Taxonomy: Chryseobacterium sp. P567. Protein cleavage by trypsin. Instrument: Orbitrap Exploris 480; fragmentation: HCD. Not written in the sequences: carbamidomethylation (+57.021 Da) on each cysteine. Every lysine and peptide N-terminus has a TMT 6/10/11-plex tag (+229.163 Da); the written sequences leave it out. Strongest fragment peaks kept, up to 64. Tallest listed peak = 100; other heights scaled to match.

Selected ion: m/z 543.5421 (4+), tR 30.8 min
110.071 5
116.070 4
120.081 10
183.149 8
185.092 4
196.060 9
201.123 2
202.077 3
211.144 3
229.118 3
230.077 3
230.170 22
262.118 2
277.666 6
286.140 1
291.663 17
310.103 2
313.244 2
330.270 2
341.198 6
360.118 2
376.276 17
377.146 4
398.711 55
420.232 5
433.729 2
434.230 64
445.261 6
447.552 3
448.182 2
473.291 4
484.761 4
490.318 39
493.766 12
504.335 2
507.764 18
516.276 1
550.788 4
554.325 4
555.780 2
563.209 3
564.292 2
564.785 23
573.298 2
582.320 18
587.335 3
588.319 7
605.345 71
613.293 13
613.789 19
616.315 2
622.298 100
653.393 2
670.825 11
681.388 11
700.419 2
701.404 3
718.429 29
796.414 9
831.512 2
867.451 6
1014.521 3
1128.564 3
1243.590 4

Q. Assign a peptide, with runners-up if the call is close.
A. ASGHVDAFNDPLIDNK
Estimated confidence: firm
Competing matches: n/a

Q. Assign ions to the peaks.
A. 110.071: imm(H); 120.081: imm(F); 183.149: int(PL-28); 201.123: int(ID-28); 211.144: int(PL); 229.118: int(ID); 230.077: int(ND); 230.170: cleaved tag; 262.118: int(FN); 286.140: int(VDA); 291.663: b4(2+); 341.198: b5(2+); 376.276: y1; 377.146: int(FND); 398.711: b6(2+); 434.230: b7(2+); 445.261: b3; 448.182: int(DAFN); 473.291: y2-17; 490.318: y2; 507.764: b8(2+); 554.325: a4; 555.780: b9-18(2+); 564.785: b9(2+); 582.320: b4; 587.335: y3-18; 588.319: y3-17; 605.345: y3; 613.293: b10-18(2+); 613.789: b10-17(2+); 622.298: b10(2+); 653.393: a5; 670.825: b11(2+); 681.388: b5; 700.419: y4-18; 701.404: y4-17; 718.429: y4; 796.414: b6; 831.512: y5; 867.451: b7; 1014.521: b8; 1128.564: b9; 1243.590: b10

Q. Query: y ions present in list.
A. y1, y2, y3, y4 and y5.

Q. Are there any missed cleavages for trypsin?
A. There are none.

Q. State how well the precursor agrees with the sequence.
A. Theoretical m/z 543.5429; mass error -1.4 ppm.